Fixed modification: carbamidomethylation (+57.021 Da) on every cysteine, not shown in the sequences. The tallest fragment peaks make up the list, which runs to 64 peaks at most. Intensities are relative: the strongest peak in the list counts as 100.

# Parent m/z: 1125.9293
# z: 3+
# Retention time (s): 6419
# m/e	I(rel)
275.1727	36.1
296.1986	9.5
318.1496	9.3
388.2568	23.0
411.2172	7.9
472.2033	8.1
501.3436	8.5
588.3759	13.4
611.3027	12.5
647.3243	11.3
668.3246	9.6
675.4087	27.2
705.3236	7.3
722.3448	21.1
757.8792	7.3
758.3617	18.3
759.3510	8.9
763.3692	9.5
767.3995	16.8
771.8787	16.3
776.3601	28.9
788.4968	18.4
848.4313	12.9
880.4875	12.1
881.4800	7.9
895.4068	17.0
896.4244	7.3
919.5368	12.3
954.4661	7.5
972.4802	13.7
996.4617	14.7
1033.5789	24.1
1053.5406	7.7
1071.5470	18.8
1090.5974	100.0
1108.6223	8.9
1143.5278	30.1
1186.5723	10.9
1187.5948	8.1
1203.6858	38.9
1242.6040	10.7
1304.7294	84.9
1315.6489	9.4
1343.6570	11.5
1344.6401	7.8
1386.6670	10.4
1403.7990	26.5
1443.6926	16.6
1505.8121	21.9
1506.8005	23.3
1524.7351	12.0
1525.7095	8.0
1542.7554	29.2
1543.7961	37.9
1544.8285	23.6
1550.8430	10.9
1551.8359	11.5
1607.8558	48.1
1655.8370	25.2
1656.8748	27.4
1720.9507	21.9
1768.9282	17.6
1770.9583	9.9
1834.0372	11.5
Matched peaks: 1090.5974 [y(11)], 1304.7294 [y(13)], 1607.8558 [y(16)], 1203.6858 [y(12)], 275.1727 [y(3)], 1542.7554 [b(15)], 776.3601 [b(7)], 675.4087 [y(7)], 1403.7990 [y(14)], 1655.8370 [b(16)], 1033.5789 [y(10)], 388.2568 [y(4)], 1720.9507 [y(17)], 722.3448 [b(14) 2+], 1071.5470 [b(10)], 788.4968 [y(8)], 758.3617 [b(7)-H2O], 1768.9282 [b(17)], 767.3995 [y(15)-NH3 2+], 1443.6926 [b(14)], 771.8787 [b(15) 2+], 972.4802 [b(9)], 588.3759 [y(6)], 919.5368 [y(9)], 1524.7351 [b(15)-H2O], 1551.8359 [y(15) 13C], 1834.0372 [y(18)], 1550.8430 [y(15)], 1186.5723 [b(11)], 1386.6670 [b(13)], 763.3692 [b(15)-NH3 2+], 296.1986 [PVV internal], 318.1496 [LGM(+15.99) internal], 501.3436 [y(5)], 1525.7095 [b(15)-NH3], 1053.5406 [b(10)-H2O], 954.4661 [b(9)-H2O], 705.3236 [b(6)]
Candidate peptides:
* EKGFDQAPVVDEAGVILGM(+15.99)VTLGNMLSSLLAGK - 99%
PTMs: oxidation on M19; Intensity explained: 69%; Cleavages seen: 23 of 32; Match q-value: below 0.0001; Protein match: Cystathionine beta-synthase (CBS, P35520); Position in protein: 440-472; Protein's organism: Homo sapiens; Neutral mass: 3374.766 Da

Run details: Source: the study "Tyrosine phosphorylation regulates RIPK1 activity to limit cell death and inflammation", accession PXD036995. The material is from Homo sapiens. The study asks how tyrosine phosphorylation of RIPK1 regulates TNF-induced cell death and inflammation. For the proteomics part, Flag-tagged human RIPK1 was overexpressed in HEK293T cells and immunoprecipitated to identify associated proteins, including candidate kinases, by LC-MS/MS of excised gel bands. The sample: strain: HEK293T; material: cells; genotype: overexpression of Flag-tagged human RIPK1; treatment: anti-Flag pull-down of Flag-RIPK1; extract: anti-Flag immunoprecipitate, in-gel tryptic digest. The enzyme used for digestion was trypsin. The peptide ions were fragmented by HCD; the mass spectrometer was Orbitrap Fusion.